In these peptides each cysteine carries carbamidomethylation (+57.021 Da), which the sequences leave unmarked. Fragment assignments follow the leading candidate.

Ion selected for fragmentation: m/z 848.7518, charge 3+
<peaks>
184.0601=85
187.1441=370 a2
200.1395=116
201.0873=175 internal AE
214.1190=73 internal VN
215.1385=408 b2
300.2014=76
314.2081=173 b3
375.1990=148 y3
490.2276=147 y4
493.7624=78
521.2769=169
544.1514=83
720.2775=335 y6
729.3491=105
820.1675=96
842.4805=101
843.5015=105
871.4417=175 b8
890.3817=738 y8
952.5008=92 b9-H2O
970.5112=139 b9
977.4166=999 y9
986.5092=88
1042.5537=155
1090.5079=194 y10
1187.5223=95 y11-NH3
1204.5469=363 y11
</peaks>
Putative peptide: TLVEGIEEVAEAVNLSGIDDDAER
ID confidence: very likely
Other possibilities: nothing close
Modifications: none | Formula: C106H174N28O44 | Calculated monoisotopic mass: 2543.2239 Da | Matched intensity: 79% | Bonds covered: 11 of 23 | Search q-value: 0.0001 | From protein: I/LWEQ domain protein (EHI_003930, C4M9B6) | Taxon: Entamoeba histolytica

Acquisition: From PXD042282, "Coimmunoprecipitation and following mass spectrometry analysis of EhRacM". Sample origin: Entamoeba histolytica HM-1:IMSS. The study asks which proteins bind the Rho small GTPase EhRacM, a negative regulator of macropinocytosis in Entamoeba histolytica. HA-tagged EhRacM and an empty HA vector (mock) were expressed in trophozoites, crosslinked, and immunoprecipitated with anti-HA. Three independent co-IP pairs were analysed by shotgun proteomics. Sample conditions: strain: HM-1:IMSS; material: trophozoites; genotype: HA-EhRacM overexpression; treatment: DSP crosslinking; medium: BIS medium; extract: anti-HA co-immunoprecipitation eluate. The peptides come from proteins digested with trypsin. The data come from Orbitrap Fusion Lumos.